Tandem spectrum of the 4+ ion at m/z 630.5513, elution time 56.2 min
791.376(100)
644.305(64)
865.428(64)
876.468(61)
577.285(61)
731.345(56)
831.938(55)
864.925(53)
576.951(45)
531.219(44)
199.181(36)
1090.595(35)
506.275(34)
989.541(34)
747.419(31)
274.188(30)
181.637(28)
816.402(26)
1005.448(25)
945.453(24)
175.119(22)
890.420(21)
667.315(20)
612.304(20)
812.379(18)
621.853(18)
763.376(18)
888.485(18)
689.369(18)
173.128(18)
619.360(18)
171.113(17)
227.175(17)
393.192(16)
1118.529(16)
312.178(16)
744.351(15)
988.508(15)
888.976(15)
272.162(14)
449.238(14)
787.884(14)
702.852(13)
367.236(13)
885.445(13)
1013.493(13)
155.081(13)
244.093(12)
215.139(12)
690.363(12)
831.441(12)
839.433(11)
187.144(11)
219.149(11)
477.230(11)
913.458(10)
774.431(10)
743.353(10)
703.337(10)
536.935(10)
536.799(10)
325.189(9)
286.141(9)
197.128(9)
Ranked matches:
  DRGSDIFPGLGAGSALDFMYHHR (prob. 99%)
Elemental formula: C111H163N33O33S | Intensity explained: 49% | Cleavages seen: 15 of 22 | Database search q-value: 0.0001 | Organism: Saccharomyces cerevisiae | Neutral mass: 2518.176 Da | Order not fixed by the main ion series: D1-D5, G11-A12, G13-A15
Assigned peaks:
ion	m/z
y1	175.119
SAL internal	272.162
y2	312.178
PGLG internal	325.189
y3	449.238
b5	531.219
y16+++	576.951
y16+++ iso1	577.285
y4	612.304
b6	644.305
y11++	667.315
y13++	731.345
y5	743.353
a7	763.376
y14++	787.884
b7	791.376
y15++	816.402
y16++	864.925
y16++ iso1	865.428
y6	890.420
b9	945.453
y7	1005.448
y8	1118.529

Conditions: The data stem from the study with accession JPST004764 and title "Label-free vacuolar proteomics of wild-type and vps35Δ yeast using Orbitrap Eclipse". The sample derives from Saccharomyces cerevisiae. Sample conditions: strain: BY4741; material: isolated vacuoles; genotype: vps35 deletion; time: stationary phase. Protein digestion was performed with trypsin. Instrument: Orbitrap Eclipse, HCD.